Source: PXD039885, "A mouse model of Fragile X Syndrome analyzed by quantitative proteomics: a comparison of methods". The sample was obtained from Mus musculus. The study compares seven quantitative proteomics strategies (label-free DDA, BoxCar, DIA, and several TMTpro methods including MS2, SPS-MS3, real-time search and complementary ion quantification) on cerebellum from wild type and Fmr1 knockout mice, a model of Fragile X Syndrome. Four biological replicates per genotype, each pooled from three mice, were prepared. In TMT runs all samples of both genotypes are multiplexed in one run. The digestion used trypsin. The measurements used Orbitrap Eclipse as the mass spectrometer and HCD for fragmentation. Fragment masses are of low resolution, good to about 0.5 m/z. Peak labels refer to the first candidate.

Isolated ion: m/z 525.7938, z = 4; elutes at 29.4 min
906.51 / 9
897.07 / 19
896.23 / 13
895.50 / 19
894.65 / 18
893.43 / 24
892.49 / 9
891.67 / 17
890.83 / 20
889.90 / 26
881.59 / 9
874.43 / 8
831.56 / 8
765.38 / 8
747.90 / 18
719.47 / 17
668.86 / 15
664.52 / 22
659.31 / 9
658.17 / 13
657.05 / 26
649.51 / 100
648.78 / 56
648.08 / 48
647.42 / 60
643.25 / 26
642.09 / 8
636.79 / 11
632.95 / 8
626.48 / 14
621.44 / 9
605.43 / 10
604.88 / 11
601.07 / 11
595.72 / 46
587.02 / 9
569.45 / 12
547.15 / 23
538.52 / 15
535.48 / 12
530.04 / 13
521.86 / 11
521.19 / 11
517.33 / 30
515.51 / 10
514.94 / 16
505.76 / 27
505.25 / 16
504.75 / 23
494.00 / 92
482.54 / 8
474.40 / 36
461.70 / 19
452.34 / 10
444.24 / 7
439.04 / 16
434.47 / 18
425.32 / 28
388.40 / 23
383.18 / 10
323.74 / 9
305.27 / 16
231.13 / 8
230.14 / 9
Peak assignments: {"y5 2+": 482.54, "y6 2+": 547.15, "y8 2+": 668.86, "y9 2+": 719.47, "b5": 893.43, "b6 2+": 504.75, "b7 2+": 569.45, "b8 2+": 626.48, "y4-H2O": 831.56}
Proposed sequence: (tmtpro)-RTTTEDENEK(tmtpro)LR
Probability: 99%
Monoisotopic mass: 2099.1468 Da
Mass error: -0.3 ppm
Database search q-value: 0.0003
Protein's organism: Mus musculus
Order taken from the database: R1-T3, E9-R12